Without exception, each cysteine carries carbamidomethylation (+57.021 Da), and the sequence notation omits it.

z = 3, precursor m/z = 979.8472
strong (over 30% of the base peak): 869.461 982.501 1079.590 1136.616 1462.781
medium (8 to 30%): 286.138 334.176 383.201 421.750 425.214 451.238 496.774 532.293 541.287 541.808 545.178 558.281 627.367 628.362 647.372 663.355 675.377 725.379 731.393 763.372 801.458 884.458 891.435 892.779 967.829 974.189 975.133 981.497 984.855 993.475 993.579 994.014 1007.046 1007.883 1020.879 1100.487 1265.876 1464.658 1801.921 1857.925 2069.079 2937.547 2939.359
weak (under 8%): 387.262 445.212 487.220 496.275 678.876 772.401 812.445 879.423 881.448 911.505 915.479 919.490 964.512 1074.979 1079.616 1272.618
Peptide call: GYILEVFGAHFELPDLGPIGANGLANPR (90%)
PTMs: none
Precursor error: +0.4 ppm
Intensity explained: 42%
Observed mass: 2936.520 Da
Fragment ions:
* 286.138 = internal DLG
* 334.176 = b3
* 558.281 = b5-18
* 627.367 = y6
* 675.377 = b6
* 731.393 = y15^2
* 812.445 = y8
* 869.461 = y9
* 974.189 = precursor-17^3
* 1079.590 = y11
* 1136.616 = y12
* 1801.921 = b16
* 2069.079 = b19
* 2937.547 = precursor

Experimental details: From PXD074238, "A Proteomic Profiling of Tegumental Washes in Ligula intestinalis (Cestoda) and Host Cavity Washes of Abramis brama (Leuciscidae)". Sample conditions: extract: PBS wash with protease inhibitors. Enzymatic digestion was performed using trypsin. Acquisition instrument: timsTOF Pro.